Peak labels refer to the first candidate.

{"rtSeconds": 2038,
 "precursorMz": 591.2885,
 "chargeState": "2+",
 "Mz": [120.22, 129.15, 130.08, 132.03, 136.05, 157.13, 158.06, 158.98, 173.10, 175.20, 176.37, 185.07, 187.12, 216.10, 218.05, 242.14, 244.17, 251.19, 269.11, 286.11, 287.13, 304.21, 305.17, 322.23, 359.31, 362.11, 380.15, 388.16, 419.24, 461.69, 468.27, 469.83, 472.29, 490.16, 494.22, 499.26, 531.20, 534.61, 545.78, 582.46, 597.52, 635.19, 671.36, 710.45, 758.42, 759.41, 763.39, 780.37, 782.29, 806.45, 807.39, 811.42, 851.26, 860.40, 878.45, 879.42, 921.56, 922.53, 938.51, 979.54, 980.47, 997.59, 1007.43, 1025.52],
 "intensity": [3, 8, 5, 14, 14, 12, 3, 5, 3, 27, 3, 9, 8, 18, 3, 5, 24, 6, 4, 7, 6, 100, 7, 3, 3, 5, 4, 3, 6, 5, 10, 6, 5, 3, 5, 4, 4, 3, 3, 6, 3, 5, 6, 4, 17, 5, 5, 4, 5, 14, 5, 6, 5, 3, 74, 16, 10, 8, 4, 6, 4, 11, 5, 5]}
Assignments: 175.20: y(1) +R, 304.21: y(2) +E, 419.24: y(3) +D, 938.51: y(7), 469.83: y(7)^2+, 244.17: b(2) +GW, 494.22: b(4) +YS, 763.39: b(6) +IR, 878.45: b(7) +D, 1007.43: b(8) +E, 157.13: y(1)-H2O, 286.11: y(2)-H2O, 671.36: y(5)-NH3, 758.42: y(6)-NH3, 921.56: y(7)-NH3, 860.40: b(7)-H2O, 216.10: a(2), 979.54: a(8), 582.46: precursor-H2O^2+, 136.05: imm. Y, 759.41: y(6)-NH3 13C, 879.42: b(7) 13C
Proposed peptide: GWYSIRDER
ID confidence: secure, 99%
Mass error: -0.1 ppm
Matched intensity: 63%
Protein's organism: Mycolicibacterium smegmatis
Order taken from the database: G1-W2, Y3-S4, I5-R6

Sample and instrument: Material from Mycolicibacterium smegmatis was analysed. Recorded for this sample: material: whole cells; medium: Middlebrook 7H9; time: mid-exponential phase (OD600 0.8); genotype: nagA deletion mutant. Protein cleavage by trypsin. Measurements were performed with Orbitrap Fusion as the instrument. MS2 resolution: low (0.5 m/z tolerance).